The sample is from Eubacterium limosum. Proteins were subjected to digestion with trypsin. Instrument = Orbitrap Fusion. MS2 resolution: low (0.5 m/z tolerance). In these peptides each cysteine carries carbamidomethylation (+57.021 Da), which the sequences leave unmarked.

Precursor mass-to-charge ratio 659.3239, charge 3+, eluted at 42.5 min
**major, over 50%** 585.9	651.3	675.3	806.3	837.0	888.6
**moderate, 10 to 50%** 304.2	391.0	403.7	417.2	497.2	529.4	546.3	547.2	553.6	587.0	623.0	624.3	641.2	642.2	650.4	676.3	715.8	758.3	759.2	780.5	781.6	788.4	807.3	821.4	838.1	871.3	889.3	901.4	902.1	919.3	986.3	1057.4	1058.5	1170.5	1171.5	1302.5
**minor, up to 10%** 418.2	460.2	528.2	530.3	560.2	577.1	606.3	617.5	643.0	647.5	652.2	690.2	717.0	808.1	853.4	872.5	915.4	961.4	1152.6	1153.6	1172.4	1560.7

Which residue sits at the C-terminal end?
R, arginine.

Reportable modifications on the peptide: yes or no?
No, there is none to report.

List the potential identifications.
TVAEDEIIDALMEEIER (0.99)

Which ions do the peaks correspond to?
- 304.2: y2
- 403.7: y6++
- 417.2: y3
- 460.2: y7++
- 528.2: y4-H2O
- 529.4: b10++
- 546.3: y4
- 547.2: y4 13C
- 553.6: y9++
- 585.9: b11++
- 651.3: b12++
- 675.3: y5
- 676.3: y5 13C
- 715.8: b13++
- 758.3: b7
- 759.2: b7 13C
- 780.5: b14++
- 788.4: y13++
- 806.3: y6
- 807.3: y6 13C
- 837.0: b15++
- 871.3: b8
- 872.5: b8 13C
- 888.6: y15++
- 901.4: b16++
- 919.3: y7
- 986.3: b9
- 1057.4: b10
- 1058.5: b10 13C
- 1152.6: b11-H2O
- 1170.5: b11
- 1171.5: b11 13C